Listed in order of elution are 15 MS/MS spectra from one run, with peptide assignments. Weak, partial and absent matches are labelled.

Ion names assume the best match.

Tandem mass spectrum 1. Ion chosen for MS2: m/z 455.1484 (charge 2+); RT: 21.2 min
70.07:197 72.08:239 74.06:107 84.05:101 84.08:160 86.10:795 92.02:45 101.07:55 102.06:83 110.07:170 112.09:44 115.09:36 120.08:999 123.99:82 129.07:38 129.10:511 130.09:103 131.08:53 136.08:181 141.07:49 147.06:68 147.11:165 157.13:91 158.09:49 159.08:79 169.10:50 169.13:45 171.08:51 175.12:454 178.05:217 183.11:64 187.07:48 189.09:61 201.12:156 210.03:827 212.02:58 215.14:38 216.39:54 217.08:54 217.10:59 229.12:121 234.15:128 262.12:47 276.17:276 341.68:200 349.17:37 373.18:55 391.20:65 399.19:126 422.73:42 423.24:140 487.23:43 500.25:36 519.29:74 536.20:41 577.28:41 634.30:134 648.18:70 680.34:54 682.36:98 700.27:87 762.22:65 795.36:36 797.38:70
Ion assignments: no assignments
Likeliest peptide: unknown

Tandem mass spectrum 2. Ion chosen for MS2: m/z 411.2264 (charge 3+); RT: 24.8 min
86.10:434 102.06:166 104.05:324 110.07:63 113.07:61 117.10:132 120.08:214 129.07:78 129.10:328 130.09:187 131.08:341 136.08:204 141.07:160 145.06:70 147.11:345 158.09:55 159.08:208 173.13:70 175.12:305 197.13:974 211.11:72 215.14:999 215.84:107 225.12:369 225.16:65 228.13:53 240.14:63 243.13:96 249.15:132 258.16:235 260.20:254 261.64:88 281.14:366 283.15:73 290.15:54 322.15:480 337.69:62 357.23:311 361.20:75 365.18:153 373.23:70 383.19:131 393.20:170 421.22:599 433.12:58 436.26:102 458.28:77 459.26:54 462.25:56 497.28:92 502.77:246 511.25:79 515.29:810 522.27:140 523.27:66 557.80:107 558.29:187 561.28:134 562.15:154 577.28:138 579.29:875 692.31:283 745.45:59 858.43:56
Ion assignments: no assignments
Likeliest peptide: not identified

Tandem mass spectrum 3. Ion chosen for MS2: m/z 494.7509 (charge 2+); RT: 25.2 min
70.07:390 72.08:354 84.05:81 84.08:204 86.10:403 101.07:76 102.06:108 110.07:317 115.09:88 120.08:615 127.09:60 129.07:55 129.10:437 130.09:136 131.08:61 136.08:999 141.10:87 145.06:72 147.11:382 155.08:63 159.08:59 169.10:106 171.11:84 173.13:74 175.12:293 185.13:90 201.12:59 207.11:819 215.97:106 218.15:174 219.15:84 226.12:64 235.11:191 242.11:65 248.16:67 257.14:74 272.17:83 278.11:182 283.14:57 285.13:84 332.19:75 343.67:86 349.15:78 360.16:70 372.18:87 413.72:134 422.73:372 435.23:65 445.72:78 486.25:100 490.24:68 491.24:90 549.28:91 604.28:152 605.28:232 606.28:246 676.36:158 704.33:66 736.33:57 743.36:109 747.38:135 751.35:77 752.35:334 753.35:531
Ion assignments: y1+ 147.11, y7+ 747.38, y8++ 422.73, b2+ 145.06, b3+ 242.11, y1-H2O+ 129.10, y1-NH3+ 130.09, y8-H2O++ 413.72, imm P 70.07, imm E-H2O 84.05, imm K-NH3 84.08, imm L/I 86.10, imm E 102.06
Likeliest peptide: SGPATDEAIK
Conf.: 70%

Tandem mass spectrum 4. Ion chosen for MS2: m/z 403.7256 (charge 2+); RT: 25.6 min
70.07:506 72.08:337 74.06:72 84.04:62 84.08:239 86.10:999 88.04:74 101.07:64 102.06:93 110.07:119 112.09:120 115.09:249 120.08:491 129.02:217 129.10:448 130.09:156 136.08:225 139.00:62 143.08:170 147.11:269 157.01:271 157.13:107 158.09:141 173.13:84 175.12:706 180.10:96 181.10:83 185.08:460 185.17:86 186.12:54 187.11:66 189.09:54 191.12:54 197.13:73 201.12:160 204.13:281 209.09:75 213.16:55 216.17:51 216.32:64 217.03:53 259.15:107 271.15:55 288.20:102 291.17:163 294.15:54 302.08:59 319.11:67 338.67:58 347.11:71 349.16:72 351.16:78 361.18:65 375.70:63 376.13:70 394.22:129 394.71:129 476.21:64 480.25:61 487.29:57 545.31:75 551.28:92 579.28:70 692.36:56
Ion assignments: y1+ 147.11, y2+ 294.15, y4+ 480.25, y5+ 551.28, b2+ 143.08, y1-H2O+ 129.10, y1-NH3+ 130.09, y5-CH4SO+ 487.29, a2+ 115.09, imm V 72.08, imm K-NH3 84.08, imm L/I 86.10
Likeliest peptide: AALASVM[Oxidation]K
Conf.: 80%

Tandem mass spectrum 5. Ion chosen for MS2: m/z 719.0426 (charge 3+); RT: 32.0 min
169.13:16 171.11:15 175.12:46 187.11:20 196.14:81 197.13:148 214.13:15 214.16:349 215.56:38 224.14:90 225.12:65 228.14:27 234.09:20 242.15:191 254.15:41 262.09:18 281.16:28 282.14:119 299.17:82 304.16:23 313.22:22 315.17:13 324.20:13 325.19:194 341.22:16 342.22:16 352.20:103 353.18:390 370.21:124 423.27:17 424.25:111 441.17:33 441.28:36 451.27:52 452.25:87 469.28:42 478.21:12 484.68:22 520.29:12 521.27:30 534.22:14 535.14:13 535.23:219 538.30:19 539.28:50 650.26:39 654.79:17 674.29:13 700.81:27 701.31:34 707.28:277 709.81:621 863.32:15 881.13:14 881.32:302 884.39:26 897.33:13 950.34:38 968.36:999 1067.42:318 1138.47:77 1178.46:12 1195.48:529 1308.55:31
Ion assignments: no assignments
Likeliest peptide: unassigned

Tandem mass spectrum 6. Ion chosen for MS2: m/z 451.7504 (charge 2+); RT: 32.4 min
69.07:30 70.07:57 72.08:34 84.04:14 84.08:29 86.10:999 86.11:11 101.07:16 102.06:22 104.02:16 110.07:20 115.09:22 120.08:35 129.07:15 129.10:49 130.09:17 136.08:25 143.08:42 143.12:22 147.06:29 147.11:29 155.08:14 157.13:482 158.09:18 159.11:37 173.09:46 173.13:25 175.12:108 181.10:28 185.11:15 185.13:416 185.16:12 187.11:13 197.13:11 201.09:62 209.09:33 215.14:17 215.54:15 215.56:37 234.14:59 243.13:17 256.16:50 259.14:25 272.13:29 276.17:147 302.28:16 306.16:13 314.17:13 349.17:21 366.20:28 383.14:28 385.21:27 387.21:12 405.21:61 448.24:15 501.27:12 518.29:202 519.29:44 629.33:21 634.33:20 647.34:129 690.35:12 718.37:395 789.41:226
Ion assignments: y1+ 175.12, y2+ 276.17, y3+ 405.21, y4+ 518.29, y5+ 647.34, y6+ 718.37, y7+ 789.41, b2+ 185.13, b3+ 256.16, b4+ 385.21, y1-NH3+ 158.09, y2-NH3+ 259.14, y5-H2O+ 629.33, a2+ 157.13, int(AA-CO) 115.09, int(AA) 143.08, int(AE-CO) 173.09, int(AE) 201.09, int(EL-CO) 215.14, int(EL) 243.13, int(AAE) 272.13, int(AEL) 314.17, imm E-H2O 84.04, imm L/I 86.10, imm E 102.06
Likeliest peptide: IAAELETR
Conf.: 98%
Precursor error: -0.7 ppm
Intensity explained: 79%

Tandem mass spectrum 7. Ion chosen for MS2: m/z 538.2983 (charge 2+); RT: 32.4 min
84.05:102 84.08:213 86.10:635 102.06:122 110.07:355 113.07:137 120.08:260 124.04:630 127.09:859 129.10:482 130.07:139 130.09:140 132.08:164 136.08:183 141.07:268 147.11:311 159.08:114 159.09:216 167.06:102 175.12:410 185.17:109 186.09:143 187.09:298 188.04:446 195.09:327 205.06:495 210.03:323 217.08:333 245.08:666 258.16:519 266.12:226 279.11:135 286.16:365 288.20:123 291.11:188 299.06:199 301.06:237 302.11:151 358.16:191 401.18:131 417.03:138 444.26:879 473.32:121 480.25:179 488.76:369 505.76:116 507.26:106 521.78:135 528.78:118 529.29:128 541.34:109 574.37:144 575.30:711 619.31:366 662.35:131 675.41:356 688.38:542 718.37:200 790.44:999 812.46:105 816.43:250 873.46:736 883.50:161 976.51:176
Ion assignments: y1+ 147.11, y4+ 473.32, y5+ 574.37, y6+ 675.41, y7+ 790.44, y8+ 976.51, y8++ 488.76, b2+ 286.16, b3+ 401.18, y1-H2O+ 129.10, y1-NH3+ 130.09, y8-NH3++ 480.25, a2+ 258.16, prec-H2O++ 529.29, imm K-NH3 84.08, imm L/I 86.10, imm W 159.09
Likeliest peptide: VWDTTGLRK
Conf.: 95%
Precursor error: -0.1 ppm
Intensity explained: 29%
Likely co-fragmented peptide: GM[Oxidation]GQIMPTAR (2+, m/z 539.26): y1+ 175.12, b2+ 205.06, y4+ 444.26, y5+ 575.30, y6+ 688.38, y8+ 873.46

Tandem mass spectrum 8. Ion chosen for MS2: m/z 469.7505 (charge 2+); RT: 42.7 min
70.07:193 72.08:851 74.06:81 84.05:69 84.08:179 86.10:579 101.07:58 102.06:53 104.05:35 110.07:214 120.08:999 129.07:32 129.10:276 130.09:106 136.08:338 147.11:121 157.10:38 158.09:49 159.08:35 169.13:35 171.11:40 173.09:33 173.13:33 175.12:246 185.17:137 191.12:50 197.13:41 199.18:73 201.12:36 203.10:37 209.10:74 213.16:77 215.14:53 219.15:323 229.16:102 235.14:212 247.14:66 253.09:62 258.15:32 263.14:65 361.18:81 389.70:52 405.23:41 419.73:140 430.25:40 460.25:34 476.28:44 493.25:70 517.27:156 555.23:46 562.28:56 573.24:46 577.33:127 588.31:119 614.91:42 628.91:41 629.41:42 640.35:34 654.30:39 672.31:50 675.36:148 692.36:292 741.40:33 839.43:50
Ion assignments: y1+ 175.12, y4+ 476.28, y5+ 577.33, y6+ 692.36, y7+ 839.43, b2+ 247.14, y1-NH3+ 158.09, a2+ 219.15, int(TL-H2O) 197.13, int(TL) 215.14, imm V 72.08, imm T 74.06, imm L/I 86.10, imm F 120.08
Likeliest peptide: VFDTSTLR
Conf.: 85%
Precursor error: -0.5 ppm
Intensity explained: 48%

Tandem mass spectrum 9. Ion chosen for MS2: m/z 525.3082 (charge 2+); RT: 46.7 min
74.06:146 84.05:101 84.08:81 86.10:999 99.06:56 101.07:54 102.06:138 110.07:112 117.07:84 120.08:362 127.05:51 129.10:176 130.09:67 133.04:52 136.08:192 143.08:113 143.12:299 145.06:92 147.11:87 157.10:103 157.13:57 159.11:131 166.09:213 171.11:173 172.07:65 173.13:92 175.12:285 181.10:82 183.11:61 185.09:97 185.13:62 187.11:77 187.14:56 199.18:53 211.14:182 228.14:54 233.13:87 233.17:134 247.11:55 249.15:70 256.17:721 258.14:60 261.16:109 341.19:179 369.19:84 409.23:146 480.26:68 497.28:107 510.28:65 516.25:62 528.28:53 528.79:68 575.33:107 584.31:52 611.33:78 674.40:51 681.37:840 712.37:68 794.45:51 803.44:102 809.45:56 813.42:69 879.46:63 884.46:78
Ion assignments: y1+ 175.12, y4+ 497.28, y5+ 584.31, y6+ 681.37, y6++ 341.19, y7+ 794.45, b2+ 143.08, b3+ 256.17, y4-NH3+ 480.26, imm Q-NH3 84.05, imm L/I 86.10, imm Q 101.07
Likeliest peptide: AALLPSPPQR
Conf.: 95%
Precursor error: -1.0 ppm
Intensity explained: 41%

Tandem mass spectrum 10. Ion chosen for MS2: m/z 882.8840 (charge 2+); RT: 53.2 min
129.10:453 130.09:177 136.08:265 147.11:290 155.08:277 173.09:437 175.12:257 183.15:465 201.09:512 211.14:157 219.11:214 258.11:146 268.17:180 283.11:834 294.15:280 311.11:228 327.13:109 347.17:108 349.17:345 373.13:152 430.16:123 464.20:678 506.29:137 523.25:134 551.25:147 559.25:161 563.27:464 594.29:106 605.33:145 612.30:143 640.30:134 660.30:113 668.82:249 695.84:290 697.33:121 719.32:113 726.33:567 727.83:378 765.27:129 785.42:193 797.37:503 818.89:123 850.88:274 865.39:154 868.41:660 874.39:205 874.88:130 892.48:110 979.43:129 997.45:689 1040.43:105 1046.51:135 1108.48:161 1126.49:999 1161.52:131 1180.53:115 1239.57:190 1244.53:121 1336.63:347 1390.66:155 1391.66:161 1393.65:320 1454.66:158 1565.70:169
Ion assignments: no assignments
Likeliest peptide: not identified

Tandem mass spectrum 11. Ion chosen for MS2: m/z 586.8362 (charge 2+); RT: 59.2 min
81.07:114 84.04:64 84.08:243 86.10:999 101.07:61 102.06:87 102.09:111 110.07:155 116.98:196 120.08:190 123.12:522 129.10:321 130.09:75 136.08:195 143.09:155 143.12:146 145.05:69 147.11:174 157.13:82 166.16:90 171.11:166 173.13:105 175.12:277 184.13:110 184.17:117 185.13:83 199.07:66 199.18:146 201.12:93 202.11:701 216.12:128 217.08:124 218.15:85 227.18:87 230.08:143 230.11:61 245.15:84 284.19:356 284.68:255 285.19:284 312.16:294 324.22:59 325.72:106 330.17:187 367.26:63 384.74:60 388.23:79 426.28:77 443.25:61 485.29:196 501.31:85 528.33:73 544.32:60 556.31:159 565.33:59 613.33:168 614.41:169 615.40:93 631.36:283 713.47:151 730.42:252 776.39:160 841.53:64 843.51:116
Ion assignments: y1+ 175.12, y5+ 544.32, y6+ 631.36, y7+ 730.42, y8+ 843.51, b2+ 217.08, b3+ 330.17, b4+ 443.25, b2-H2O+ 199.07, b3-H2O+ 312.16, imm Q-NH3 84.04, imm L/I 86.10, imm Q 101.07
Likeliest peptide: DTLLVSAVQAR
Conf.: 90%
Precursor error: +1.5 ppm
Intensity explained: 27%

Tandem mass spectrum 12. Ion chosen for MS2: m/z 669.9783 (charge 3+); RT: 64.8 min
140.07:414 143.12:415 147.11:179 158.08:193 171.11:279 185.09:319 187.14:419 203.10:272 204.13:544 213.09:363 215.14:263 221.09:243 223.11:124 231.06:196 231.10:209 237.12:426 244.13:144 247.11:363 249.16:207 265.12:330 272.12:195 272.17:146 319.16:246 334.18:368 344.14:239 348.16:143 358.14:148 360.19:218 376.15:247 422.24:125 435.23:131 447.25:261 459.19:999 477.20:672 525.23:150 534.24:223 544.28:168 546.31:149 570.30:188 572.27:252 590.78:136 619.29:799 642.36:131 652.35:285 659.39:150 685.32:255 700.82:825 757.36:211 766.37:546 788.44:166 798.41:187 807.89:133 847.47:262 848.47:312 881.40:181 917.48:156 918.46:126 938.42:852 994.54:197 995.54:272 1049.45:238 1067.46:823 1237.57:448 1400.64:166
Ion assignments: no assignments
Likeliest peptide: unknown

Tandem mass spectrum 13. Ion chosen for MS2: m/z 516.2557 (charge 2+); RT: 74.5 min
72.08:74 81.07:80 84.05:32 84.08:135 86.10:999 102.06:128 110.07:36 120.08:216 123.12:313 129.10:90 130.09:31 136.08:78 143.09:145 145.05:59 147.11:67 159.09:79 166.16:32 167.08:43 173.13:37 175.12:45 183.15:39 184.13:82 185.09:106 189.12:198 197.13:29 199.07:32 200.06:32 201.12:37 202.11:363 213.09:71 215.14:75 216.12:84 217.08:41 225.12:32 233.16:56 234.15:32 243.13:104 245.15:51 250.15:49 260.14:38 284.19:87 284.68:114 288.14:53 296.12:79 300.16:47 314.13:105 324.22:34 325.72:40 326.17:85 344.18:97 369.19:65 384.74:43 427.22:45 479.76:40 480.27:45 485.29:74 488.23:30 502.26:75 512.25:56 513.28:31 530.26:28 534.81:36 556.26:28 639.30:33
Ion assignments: y2+ 189.12, y5+ 502.26, b2+ 243.13, b3+ 344.18, b4+ 530.26, y3-H2O+ 300.16, b2-H2O+ 225.12, b3-H2O+ 326.17, b4-H2O+ 512.25, a2+ 215.14, int(PSE-H2O) 296.12, int(PSE) 314.13, int(PSEL) 427.22, imm E-H2O 84.05, imm L/I 86.10, imm E 102.06, imm W 159.09
Likeliest peptide: LETWPSELG
Conf.: 50%

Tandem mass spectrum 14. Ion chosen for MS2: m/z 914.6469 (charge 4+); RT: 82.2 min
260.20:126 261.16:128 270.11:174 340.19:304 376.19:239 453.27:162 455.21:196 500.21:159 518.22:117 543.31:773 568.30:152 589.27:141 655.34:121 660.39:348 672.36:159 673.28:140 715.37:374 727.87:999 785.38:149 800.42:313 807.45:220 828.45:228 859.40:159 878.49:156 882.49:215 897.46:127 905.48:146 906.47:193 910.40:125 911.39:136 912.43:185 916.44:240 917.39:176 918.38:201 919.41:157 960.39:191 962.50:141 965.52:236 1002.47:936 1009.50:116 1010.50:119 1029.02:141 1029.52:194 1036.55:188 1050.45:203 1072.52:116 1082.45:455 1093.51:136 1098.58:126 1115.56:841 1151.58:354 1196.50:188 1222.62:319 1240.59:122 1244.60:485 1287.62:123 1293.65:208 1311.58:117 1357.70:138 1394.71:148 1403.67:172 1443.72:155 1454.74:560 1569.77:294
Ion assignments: no assignments
Likeliest peptide: no confident match

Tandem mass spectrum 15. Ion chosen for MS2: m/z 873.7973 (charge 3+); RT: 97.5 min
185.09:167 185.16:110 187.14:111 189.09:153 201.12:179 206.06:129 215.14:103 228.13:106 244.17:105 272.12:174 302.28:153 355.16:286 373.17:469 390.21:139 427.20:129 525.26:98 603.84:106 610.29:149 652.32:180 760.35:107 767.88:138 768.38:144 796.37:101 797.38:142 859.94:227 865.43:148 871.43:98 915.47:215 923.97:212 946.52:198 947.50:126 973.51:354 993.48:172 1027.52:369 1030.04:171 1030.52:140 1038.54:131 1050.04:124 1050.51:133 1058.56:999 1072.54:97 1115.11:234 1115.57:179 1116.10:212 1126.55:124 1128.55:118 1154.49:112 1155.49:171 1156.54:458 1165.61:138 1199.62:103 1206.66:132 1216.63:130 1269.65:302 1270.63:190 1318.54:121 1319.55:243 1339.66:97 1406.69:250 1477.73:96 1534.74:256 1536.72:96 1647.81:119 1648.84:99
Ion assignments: no assignments
Likeliest peptide: no peptide assigned

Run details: Species of origin: Ectocarpus siliculosus. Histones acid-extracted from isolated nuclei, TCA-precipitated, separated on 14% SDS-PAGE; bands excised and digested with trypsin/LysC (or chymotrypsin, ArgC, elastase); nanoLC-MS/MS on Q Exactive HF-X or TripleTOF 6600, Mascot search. The sample: strain: Ec32; material: histones from isolated nuclei; extract: acid-extracted histones, SDS-PAGE gel band, protease digest. Digestion protease: trypsin. The fragmentation method was HCD, and the measurements were made on Q Exactive HF-X.